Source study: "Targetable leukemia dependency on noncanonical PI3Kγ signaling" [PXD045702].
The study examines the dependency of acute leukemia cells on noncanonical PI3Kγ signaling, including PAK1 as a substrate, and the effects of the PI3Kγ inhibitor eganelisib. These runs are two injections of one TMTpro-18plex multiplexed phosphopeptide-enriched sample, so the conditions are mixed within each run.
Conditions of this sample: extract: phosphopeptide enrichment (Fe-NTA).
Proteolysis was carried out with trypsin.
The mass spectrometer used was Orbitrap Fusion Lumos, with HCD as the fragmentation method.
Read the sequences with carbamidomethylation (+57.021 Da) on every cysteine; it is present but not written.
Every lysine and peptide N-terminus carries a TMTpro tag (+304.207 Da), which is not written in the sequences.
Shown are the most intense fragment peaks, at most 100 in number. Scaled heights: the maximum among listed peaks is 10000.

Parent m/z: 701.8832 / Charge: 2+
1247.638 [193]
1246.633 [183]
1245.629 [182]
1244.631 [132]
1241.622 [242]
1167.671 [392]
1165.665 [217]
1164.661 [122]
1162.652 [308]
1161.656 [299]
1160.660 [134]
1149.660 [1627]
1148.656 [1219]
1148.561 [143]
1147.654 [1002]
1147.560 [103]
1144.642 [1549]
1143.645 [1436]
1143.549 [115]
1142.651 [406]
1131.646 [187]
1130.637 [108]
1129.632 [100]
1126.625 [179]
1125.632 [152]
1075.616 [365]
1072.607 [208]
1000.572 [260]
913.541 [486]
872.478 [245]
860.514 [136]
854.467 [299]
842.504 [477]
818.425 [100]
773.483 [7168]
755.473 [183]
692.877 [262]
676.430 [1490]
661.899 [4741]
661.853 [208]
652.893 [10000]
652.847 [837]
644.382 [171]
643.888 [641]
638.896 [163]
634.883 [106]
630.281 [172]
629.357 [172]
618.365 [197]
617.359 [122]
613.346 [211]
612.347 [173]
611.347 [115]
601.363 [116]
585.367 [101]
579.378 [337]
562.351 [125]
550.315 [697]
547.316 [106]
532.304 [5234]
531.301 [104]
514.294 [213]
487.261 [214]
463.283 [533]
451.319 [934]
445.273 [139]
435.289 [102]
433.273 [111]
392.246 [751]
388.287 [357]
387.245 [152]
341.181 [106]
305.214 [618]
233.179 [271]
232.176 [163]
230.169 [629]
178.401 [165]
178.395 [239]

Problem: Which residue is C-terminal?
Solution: K, lysine.

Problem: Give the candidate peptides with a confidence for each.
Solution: SAS[+79.9663]PPQK
Probability correct: 0.99

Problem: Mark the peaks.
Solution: p-H3PO4++ = 652.893, y_4 = 773.483, b_3-H3PO4 = 532.304, y_3 = 676.430, y_1 = 451.319, b_1 = 392.246, cleaved tag = 305.214, b_2 = 463.283, y_6-H3PO4 = 913.541, y_5-H3PO4 = 842.504, y_2 = 579.378, b_6-H3PO4 = 854.467, p-H2O++ = 692.877, y_4-H2O = 755.473, b_4-H3PO4 = 629.357, b_3 = 630.281, y_4++ = 387.245, b_2-H2O = 445.273, y_2-NH3 = 562.351, a_2 = 435.289